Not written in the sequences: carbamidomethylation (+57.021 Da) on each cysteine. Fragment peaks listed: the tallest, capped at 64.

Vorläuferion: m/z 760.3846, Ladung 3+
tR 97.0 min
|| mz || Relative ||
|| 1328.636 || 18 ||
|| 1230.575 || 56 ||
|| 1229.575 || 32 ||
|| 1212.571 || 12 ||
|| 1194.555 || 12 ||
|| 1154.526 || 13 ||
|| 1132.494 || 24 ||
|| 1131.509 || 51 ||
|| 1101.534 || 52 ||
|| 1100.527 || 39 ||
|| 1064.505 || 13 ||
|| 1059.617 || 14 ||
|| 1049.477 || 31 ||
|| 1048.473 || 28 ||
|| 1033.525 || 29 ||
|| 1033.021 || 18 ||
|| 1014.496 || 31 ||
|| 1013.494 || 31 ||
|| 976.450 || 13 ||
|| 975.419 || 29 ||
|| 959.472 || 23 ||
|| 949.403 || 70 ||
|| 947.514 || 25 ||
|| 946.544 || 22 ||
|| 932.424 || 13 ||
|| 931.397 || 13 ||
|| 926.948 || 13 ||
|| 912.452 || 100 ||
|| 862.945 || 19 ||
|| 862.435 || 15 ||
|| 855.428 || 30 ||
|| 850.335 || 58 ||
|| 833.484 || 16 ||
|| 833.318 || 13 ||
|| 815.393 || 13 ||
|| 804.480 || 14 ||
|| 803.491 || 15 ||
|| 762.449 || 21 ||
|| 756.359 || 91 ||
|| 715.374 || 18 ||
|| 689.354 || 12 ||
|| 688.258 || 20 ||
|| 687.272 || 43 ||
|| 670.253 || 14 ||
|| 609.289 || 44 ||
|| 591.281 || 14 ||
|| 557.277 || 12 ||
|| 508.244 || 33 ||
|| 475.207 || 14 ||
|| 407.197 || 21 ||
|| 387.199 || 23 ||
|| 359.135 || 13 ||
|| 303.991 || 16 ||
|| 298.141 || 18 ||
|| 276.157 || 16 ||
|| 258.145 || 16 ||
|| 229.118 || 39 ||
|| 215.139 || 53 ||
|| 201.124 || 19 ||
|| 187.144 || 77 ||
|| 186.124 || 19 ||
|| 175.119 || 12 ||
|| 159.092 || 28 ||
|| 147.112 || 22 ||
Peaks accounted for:
y1 +K 147.112
y7 815.393
y8 +C 975.419
y10 +GV 1131.509
y11 +V 1230.575
y17++ 959.472
b2 +TL 215.139
y11-H2O 1212.571
a2 187.144
Matches:
  TLFPNSYLLVGVCSDDLTHK [90%]
Formula: C102H159N25O32S; Calculated monoisotopic mass: 2278.1304 Da; Error: +0.7 ppm; Intensity explained: 19%; Bonds covered: 7 of 19; Neutral mass: 2278.132 Da; Stretches of unproven order: T1-L2, P4-L9, G11-V12, S14-H19

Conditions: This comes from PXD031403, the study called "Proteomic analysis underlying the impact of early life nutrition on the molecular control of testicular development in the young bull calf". The sample originates from Bos taurus. Conditions of this sample: material: testes parenchyma. The digest was prepared with trypsin. Spectra were recorded on Q Exactive using HCD fragmentation.